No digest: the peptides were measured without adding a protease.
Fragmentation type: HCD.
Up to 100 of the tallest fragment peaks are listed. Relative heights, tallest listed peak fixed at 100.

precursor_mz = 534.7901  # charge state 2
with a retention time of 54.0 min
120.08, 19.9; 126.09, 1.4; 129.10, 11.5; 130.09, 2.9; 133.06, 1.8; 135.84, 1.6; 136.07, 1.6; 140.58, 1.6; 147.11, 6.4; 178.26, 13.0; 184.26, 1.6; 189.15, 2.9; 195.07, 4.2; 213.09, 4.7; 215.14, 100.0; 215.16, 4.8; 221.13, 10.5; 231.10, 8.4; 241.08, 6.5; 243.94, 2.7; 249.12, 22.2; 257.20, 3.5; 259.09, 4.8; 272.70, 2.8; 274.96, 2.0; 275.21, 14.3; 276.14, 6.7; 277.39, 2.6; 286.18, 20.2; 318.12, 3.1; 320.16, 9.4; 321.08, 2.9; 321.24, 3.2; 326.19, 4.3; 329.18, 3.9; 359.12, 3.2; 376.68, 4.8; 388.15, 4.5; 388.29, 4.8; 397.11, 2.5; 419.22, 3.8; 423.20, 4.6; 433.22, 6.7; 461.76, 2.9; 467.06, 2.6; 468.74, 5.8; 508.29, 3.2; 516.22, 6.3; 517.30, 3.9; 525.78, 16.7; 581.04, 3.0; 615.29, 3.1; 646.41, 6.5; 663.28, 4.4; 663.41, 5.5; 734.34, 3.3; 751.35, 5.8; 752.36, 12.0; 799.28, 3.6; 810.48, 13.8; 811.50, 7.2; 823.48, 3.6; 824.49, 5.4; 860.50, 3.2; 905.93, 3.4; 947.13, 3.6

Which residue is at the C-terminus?
That is lysine (K).

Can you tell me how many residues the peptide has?
The peptide has 8 residues.

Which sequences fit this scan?
  EEFQFIKK (high)

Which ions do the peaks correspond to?
imm F (120.08); y1-18 (129.10); y1-17 (130.09); y1 (147.11); a2 (231.10); b2-18 (241.08); y2-18 (257.20); b2 (259.09); y2 (275.21); b3-18 (388.15); y3 (388.29); FQF internal (423.20); y7-17^2+ (461.76); b4-18 (516.22); precursor-18^2+ (525.78); b5-18 (663.28); y5 (663.41); y6 (810.48)

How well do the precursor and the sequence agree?
The calculated value is m/z 534.7898, and the resulting error is +0.5 ppm.

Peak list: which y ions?
y1, y2, y3, y5 and y6.